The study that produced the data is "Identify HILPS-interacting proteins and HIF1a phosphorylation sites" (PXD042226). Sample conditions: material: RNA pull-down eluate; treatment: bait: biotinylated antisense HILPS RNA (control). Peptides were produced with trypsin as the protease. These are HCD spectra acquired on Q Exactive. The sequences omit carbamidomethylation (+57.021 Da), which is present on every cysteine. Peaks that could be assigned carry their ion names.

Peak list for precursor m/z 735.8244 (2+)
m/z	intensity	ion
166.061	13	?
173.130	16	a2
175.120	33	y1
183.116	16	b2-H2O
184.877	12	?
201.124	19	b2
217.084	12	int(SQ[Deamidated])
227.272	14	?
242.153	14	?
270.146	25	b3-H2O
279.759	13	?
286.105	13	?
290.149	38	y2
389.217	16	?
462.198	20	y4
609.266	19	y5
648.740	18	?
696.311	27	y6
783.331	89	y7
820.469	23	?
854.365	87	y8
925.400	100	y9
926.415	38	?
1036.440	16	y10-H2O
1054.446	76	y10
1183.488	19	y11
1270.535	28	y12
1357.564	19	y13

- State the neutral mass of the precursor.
  1469.634 Da, which is the difference m/z − 1.00728 multiplied by 2.

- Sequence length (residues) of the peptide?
  It contains 14 residues.

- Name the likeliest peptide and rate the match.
  LSSQ[Deamidated]EAASSFGDDR (confidence 99%)